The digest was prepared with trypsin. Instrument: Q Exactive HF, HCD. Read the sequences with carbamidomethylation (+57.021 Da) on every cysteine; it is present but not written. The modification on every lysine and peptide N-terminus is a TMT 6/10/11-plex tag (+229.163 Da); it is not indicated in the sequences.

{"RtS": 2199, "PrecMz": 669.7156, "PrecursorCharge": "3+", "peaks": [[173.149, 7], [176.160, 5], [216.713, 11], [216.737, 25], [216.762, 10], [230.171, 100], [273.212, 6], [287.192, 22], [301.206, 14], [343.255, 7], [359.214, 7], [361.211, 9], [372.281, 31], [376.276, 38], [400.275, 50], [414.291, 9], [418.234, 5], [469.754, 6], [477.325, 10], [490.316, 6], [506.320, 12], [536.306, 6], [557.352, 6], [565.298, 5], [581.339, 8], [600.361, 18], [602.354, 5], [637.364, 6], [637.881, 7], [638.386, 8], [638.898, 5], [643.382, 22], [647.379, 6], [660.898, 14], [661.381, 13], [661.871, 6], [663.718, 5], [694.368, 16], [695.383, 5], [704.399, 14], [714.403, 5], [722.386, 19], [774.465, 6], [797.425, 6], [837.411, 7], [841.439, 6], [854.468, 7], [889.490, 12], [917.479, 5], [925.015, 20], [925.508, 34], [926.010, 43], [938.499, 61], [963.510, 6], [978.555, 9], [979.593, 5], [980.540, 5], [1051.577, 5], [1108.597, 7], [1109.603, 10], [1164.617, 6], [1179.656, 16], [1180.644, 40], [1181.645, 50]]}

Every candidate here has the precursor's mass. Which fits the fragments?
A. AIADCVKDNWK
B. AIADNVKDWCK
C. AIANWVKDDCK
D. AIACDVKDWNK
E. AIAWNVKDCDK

Final answer: B, AIADNVKDWCK. b and y ions matched to peaks: 6 for A, 12 for B, 5 for C, 5 for D and 4 for E.

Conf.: 0.99
Peaks accounted for: 230.17 whole tag | 376.28 y1 | 643.38 b8^2 | 722.39 y3 | 600.36 b4 | 704.40 y7^2 | 301.21 b1 | 414.29 b2 | 837.41 y4 | 647.38 y6^2 | 273.21 a1 | 536.31 y2 | 797.43 y9^2 | 714.40 b5 | 695.38 y7-H2O^2 | 663.72 precursor-H2O^3